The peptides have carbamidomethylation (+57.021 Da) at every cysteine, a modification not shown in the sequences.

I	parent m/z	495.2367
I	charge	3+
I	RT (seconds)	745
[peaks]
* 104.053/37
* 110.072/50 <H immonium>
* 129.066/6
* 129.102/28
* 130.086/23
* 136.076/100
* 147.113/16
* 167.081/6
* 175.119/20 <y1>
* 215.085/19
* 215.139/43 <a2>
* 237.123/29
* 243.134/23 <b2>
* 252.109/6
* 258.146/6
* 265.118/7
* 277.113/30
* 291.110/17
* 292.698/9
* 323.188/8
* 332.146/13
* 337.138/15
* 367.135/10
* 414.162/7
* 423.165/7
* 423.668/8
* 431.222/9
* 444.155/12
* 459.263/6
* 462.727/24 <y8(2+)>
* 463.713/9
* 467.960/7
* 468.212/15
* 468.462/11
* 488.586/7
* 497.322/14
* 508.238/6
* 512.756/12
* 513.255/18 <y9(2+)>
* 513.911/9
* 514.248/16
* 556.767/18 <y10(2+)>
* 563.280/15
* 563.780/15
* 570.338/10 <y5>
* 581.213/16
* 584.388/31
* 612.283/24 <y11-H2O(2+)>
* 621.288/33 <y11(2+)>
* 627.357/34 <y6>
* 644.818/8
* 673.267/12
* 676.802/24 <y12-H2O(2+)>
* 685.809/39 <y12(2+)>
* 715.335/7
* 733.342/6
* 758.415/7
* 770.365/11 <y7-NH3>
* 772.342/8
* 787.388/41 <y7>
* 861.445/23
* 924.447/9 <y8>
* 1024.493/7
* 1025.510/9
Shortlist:
#1 IEESTHCGPQAVR | 99%
Modified residues: only the fixed ones | Molecular formula: C60H98N20O22S | Intensity explained: 37% | Bond coverage: 9 of 12 | From protein: DNA-directed RNA polymerase I subunit RPA1 (POLR1A, O95602) | Measured neutral mass: 1482.688 Da | Stretches of unproven order: P9-V12

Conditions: The sample originates from Homo sapiens. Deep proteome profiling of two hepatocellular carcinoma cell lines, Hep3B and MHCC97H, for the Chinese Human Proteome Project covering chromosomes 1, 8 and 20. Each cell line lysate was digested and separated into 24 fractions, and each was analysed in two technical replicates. Conditions of this sample: run type: fraction series; strain: Hep3B; material: cells; health: hepatocellular carcinoma; method: Q Exactive, data-dependent LC-MS/MS; fraction: fraction 18. Ions fragmented via HCD.